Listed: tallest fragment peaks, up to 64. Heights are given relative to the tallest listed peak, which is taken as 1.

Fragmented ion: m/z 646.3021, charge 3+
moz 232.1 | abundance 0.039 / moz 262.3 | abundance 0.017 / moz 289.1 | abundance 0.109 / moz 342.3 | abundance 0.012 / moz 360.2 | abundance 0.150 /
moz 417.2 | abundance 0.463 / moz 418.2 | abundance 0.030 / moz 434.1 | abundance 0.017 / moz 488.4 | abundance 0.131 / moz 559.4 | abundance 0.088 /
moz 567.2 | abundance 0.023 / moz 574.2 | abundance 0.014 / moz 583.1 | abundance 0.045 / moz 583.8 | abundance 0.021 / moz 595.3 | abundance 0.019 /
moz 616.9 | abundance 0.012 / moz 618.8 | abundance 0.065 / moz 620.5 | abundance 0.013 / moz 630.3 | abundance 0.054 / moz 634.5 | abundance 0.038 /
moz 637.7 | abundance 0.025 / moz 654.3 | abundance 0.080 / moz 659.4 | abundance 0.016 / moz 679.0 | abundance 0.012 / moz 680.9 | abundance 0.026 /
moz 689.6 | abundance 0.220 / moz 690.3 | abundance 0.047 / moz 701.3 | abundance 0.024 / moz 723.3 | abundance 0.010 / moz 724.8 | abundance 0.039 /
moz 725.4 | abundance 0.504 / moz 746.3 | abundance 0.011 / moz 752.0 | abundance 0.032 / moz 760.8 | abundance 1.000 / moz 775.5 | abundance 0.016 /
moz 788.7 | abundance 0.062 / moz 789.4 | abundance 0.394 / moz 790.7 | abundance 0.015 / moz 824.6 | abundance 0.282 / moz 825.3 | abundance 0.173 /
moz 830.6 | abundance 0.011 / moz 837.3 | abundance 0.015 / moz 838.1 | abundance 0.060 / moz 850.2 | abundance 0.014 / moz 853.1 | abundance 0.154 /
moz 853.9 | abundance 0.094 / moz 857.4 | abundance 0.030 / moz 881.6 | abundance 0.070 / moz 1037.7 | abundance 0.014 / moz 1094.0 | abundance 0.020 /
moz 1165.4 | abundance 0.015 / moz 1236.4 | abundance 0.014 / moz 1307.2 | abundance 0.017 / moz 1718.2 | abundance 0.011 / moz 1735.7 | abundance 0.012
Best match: GYGPGYGGEGAAGAAAAAAGAGGR, high, 99%
Mods: none
Monoisotopic mass: 1935.8824 Da
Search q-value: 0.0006
Protein match: Major ampullate spidroin 3C variant 1 (MaSp3C1, A0A8X6USJ2)
Species: Nephila pilipes
Measured neutral mass: 1935.884 Da
Order taken from the database: G1-A15, G23-R24
Matched peaks: y2 232.1, y3 289.1, y4 360.2, y5 417.2, y5 13C 418.2, y6 488.4, y7 559.4, a6 567.2, b15^2 618.8, y8 630.3, y17-H2O^2 634.5, b16^2 654.3, b17-H2O^2 680.9, b17^2 689.6, y9 701.3, b18^2 725.4, b19-H2O^2 752.0, b19^2 760.8, b20^2 789.4, b21^2 824.6, b22^2 853.1

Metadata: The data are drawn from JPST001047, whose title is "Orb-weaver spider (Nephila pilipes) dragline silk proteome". The sample was taken from Nephila pilipes. Sample conditions: material: dragline silk. Digested with trypsin. Note that the instrument was LTQ Orbitrap. MS2 resolution: low (0.5 m/z tolerance).